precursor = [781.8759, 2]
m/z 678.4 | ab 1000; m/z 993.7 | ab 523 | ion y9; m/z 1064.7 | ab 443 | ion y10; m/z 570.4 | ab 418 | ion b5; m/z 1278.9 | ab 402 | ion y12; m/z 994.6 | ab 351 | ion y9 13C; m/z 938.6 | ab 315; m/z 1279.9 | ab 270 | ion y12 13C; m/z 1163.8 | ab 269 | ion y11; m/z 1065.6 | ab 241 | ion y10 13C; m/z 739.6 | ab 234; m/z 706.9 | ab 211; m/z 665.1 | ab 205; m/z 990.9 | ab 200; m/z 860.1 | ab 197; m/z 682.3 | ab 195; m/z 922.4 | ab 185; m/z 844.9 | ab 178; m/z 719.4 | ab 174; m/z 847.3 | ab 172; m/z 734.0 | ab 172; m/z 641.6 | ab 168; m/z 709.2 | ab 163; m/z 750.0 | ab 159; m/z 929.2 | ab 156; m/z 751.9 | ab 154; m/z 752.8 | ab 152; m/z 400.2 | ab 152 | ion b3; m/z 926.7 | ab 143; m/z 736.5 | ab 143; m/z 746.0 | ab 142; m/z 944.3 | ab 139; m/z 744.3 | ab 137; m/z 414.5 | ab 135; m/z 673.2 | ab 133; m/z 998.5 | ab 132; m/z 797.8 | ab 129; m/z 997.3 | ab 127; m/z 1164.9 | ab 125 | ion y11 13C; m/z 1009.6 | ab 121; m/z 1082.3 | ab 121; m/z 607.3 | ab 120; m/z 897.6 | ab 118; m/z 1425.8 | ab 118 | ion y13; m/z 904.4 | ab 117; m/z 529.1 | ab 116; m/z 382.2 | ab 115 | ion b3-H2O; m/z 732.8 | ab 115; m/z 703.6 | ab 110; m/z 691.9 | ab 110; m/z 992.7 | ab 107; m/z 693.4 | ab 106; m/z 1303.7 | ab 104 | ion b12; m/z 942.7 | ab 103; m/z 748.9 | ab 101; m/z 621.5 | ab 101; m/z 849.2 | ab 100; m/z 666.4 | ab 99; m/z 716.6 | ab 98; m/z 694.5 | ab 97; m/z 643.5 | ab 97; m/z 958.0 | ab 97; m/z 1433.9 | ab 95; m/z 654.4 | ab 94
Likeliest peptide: HFDVAPTYGDAELK (99%)
Mods: none | Mass error: -2.6 ppm | Measured neutral mass: 1561.737 Da | Peptide ends: one end was not made by the enzyme | Stretches of unproven order: P6-E12, L13-K14

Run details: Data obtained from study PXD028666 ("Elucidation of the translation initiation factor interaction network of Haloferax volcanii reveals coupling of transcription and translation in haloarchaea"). The sample comes from Haloferax volcanii. Experimental condition: material: cytoplasmic extract, nickel affinity eluate; extract: His6-tag co-affinity isolation, tryptic digest. The proteins were cleaved with trypsin. Fragment spectra were generated by CID and measured on LTQ Orbitrap Velos. Expect fragment mass errors of up to 0.5 m/z.